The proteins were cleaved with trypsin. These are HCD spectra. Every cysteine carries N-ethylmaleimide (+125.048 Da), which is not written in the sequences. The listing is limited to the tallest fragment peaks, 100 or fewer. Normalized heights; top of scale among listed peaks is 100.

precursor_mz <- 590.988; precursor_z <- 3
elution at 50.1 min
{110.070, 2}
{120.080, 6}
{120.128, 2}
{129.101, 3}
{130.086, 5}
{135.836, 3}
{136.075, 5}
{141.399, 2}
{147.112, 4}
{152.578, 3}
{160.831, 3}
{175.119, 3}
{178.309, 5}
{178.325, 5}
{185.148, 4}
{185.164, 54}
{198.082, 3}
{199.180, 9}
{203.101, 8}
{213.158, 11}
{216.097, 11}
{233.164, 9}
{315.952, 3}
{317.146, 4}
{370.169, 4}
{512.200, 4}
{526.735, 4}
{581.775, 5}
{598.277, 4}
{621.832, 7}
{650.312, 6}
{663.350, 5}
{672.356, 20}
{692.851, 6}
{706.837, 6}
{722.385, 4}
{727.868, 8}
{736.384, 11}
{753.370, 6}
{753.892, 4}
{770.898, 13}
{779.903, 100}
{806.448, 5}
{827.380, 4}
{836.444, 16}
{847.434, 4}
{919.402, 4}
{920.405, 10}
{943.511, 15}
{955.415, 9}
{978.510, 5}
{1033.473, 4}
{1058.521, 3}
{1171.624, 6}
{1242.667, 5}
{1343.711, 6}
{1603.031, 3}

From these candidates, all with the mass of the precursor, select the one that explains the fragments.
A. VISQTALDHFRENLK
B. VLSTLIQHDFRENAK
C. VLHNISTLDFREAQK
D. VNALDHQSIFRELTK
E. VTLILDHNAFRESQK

A = VISQTALDHFRENLK. b and y ions matched: 13 for A, 5 for B, 4 for C, 3 for D and 2 for E.

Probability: 99%
Matched peaks: 779.903 (y13 2+), 185.164 (a2), 672.356 (y11 2+), 836.444 (y14 2+), 943.511 (y7), 770.898 (y13-H2O 2+), 736.384 (y12 2+), 216.097 (internal SQ), 213.158 (b2), 727.868 (y12-NH3 2+), 621.832 (y10 2+), 1343.711 (y11), 120.080 (immonium F), 1171.624 (y9), 806.448 (y6), 663.350 (y11-H2O 2+), 1242.667 (y10), 130.086 (y1-NH3), 147.112 (y1), 317.146 (internal SQT), 1058.521 (y8), 129.101 (y1-H2O), 110.070 (immonium H)